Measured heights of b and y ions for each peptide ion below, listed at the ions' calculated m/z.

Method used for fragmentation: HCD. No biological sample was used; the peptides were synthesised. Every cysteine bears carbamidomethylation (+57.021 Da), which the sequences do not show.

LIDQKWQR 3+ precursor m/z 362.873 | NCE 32
175.119 / 100.0 (y1); 227.175 / 4.0 (b2); 303.178 / 30.0 (y2); 309.180 / 7.0 (y4^2); 430.722 / 16.0 (y6^2)
487.264 / 3.0 (y7^2); 489.257 / 93.0 (y3); 617.352 / 55.0 (y4); 745.410 / 17.0 (y5); 860.437 / 21.0 (y6)

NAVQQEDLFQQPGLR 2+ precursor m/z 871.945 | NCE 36
175.119 / 31.0 (y1); 186.087 / 62.0 (b2); 285.156 / 46.0 (b3); 288.203 / 3.0 (y2); 345.224 / 6.0 (y3)
413.214 / 5.0 (b4); 442.277 / 100.0 (y4); 570.336 / 23.0 (y5); 698.394 / 22.0 (y6); 845.463 / 36.0 (y7)
958.547 / 36.0 (y8); 1073.574 / 30.0 (y9); 1202.616 / 28.0 (y10); 1330.675 / 22.0 (y11); 1458.734 / 14.0 (y12)
1557.802 / 2.0 (y13)

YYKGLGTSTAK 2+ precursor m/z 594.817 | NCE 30
147.113 / 34.0 (y1); 218.150 / 23.0 (y2); 319.198 / 10.0 (y3); 327.134 / 3.0 (b2); 392.205 / 3.0 (b7^2)
406.230 / 14.0 (y4); 455.229 / 17.0 (b3); 507.277 / 10.0 (y5); 512.250 / 3.0 (b4); 564.299 / 50.0 (y6)
625.334 / 13.0 (b5); 677.383 / 18.0 (y7); 682.356 / 4.0 (b6); 734.404 / 100.0 (y8); 783.404 / 5.0 (b7)
870.436 / 4.0 (b8); 971.483 / 9.0 (b9); 1042.520 / 19.0 (b10)

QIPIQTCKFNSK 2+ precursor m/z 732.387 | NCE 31
147.113 / 5.0 (y1); 234.145 / 6.0 (y2); 242.150 / 15.0 (b2); 339.203 / 10.0 (b3); 348.188 / 4.0 (y3)
495.256 / 6.0 (y4); 506.748 / 7.0 (y8^2); 563.290 / 7.0 (y9^2); 611.816 / 100.0 (y10^2); 623.351 / 3.0 (y5)
659.335 / 2.0 (b11^2); 668.358 / 7.0 (y11^2); 783.382 / 8.0 (y6); 884.429 / 16.0 (y7); 1012.488 / 15.0 (y8)
1125.572 / 7.0 (y9); 1222.625 / 57.0 (y10)

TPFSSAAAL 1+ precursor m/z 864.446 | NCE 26
199.108 / 9.0 (b2); 346.176 / 16.0 (b3); 433.208 / 32.0 (b4); 519.277 / 4.0 (y6); 520.240 / 20.0 (b5)
591.277 / 51.0 (b6); 662.314 / 100.0 (b7); 666.346 / 4.0 (y7); 733.352 / 85.0 (b8); 763.398 / 10.0 (y8)

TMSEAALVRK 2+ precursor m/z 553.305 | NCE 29
147.113 / 12.0 (y1); 233.095 / 23.0 (b2); 303.214 / 4.0 (y2); 320.127 / 7.0 (b3); 329.224 / 2.0 (y6^2)
393.745 / 1.0 (y7^2); 402.282 / 7.0 (y3); 437.261 / 25.0 (y8^2); 449.170 / 2.0 (b4); 502.781 / 11.0 (y9^2)
515.366 / 12.0 (y4); 520.207 / 2.0 (b5); 586.404 / 24.0 (y5); 657.441 / 32.0 (y6); 786.483 / 18.0 (y7)
873.515 / 100.0 (y8); 959.498 / 9.0 (b9); 1004.556 / 2.0 (y9)

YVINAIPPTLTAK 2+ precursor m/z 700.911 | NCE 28
147.113 / 2.0 (y1); 263.139 / 26.0 (b2); 364.221 / 1.0 (y7^2); 376.223 / 4.0 (b3); 490.266 / 3.0 (b4)
561.303 / 17.0 (b5); 630.382 / 3.0 (y6); 674.387 / 4.0 (b6); 727.435 / 100.0 (y7); 840.519 / 15.0 (y8)
911.556 / 8.0 (y9); 1025.599 / 13.0 (y10); 1138.683 / 6.0 (y11)

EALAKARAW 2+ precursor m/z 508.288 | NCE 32
201.087 / 44.0 (b2); 205.097 / 15.0 (y1); 276.134 / 3.0 (y2); 314.171 / 18.0 (b3); 316.187 / 12.0 (y5^2)
351.706 / 20.0 (y6^2); 370.724 / 3.0 (b7^2); 385.208 / 3.0 (b4); 406.243 / 14.0 (b8^2); 408.248 / 38.0 (y7^2)
432.235 / 8.0 (y3); 443.767 / 29.0 (y8^2); 503.272 / 62.0 (y4); 631.367 / 75.0 (y5); 702.405 / 100.0 (y6)
811.478 / 2.0 (b8); 815.489 / 32.0 (y7); 886.526 / 2.0 (y8)

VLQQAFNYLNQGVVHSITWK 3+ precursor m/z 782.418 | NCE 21
147.113 / 3.3 (y1); 213.160 / 46.7 (b2); 333.192 / 1.7 (y2); 341.218 / 43.3 (b3); 434.240 / 3.3 (y3)
435.745 / 1.7 (y7^2); 469.277 / 18.3 (b4); 513.790 / 3.3 (y9^2); 540.314 / 33.3 (b5); 577.819 / 3.3 (y10^2)
634.356 / 3.3 (y5); 634.841 / 13.3 (y11^2); 687.382 / 8.3 (b6); 691.383 / 18.3 (y12^2); 771.415 / 13.3 (y6)
772.915 / 23.3 (y13^2); 801.425 / 3.3 (b7); 829.936 / 41.7 (y14^2); 870.483 / 6.7 (y7); 903.470 / 100.0 (y15^2)
938.989 / 83.3 (y16^2); 964.489 / 3.3 (b8); 1003.018 / 95.0 (y17^2); 1026.573 / 5.0 (y9); 1067.047 / 70.0 (y18^2)
1123.589 / 3.3 (y19^2); 1268.675 / 3.3 (y11)